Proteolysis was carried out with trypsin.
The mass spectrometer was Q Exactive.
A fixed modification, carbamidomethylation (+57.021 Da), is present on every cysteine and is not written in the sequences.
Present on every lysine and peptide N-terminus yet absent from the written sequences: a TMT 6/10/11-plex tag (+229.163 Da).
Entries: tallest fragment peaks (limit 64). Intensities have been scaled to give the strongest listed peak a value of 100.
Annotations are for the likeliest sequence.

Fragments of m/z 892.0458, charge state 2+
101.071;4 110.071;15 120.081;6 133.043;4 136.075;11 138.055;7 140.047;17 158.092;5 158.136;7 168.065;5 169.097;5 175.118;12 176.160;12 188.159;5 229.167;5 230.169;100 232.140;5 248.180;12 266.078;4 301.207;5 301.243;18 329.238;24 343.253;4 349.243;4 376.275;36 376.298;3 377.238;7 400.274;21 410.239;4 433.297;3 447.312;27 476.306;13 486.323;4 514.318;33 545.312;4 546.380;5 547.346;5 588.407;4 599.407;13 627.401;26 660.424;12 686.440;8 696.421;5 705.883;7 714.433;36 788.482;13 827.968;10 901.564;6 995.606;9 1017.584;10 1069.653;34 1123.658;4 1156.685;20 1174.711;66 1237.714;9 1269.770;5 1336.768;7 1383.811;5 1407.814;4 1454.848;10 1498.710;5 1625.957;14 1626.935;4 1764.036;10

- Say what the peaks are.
  imm(Q) 101.071, internal-PA 169.097, cleaved tag 230.169, a1 301.243, b1 329.238, y1 376.275, b2 400.274, internal-PAIQ 410.239, y2 447.312, a3 486.323, b3 514.318, y3 546.380, a4 599.407, b4 627.401, y4 660.424, a5 686.440, b5-H2O 696.421, b5 714.433, y5 788.482, y6 901.564, b8 995.606, y8 1069.653, b9 1123.658, y9 1156.685, b10 1237.714, y10 1269.770, b11 1336.768, y11 1383.811, b12 1407.814, y12 1454.848

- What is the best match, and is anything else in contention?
  VANLSPAIQNVAK
Assignment confidence: very high

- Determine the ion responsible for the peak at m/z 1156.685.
  Identity of m/z 1156.685: y9 - the last 9 residues (SPAIQNVAK), charge 1+.

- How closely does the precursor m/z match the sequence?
  Compared with the calculated m/z (892.0457), the error amounts to +0.1 ppm.

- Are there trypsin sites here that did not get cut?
  None present.